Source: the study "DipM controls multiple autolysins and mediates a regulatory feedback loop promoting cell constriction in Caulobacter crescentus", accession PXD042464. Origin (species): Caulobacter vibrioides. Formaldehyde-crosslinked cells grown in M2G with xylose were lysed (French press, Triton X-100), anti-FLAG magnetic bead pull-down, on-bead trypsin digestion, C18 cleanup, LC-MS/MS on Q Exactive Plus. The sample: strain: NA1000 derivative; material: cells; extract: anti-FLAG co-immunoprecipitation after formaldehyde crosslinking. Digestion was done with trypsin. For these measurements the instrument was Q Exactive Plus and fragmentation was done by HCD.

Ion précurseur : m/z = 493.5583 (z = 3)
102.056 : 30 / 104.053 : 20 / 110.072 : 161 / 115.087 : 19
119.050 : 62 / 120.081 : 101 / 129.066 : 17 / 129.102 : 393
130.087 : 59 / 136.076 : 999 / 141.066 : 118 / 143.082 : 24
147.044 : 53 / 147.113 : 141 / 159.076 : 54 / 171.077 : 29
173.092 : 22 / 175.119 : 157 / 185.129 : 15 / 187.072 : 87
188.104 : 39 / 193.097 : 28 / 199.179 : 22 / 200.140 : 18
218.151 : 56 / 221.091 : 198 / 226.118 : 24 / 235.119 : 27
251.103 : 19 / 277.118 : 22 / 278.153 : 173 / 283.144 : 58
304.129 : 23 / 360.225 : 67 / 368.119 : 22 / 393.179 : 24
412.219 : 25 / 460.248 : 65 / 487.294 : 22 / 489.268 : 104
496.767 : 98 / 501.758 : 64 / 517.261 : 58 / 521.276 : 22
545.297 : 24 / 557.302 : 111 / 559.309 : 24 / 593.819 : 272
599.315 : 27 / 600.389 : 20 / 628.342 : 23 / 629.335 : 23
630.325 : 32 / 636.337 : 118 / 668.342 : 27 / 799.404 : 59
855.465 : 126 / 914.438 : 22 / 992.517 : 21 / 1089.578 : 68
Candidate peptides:
  NTDDHDLFKDMK, almost certain
Bond coverage: 6 of 11
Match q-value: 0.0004
Protein: Exported protein (CCNA_01521, A0A0H3C6U0)
Position in protein: 251-262
Organism: Caulobacter vibrioides
Observed mass: 1477.653 Da
Annotation:
- 104.053: Imm-M
- 110.072: Imm-H
- 120.081: Imm-F
- 129.102: y1-H2O
- 130.087: y1-NH3
- 147.113: y1
- 188.104: a2
- 278.153: y2
- 393.179: y3
- 517.261: y8(2+)
- 521.276: y4
- 668.342: y5
Likely also present: YGAPPHGGLAPGIDR [z=3] - y1 175.119, b2 221.091, y4 460.248, y5 557.302, y6 628.342, y9 855.465, y11 1089.578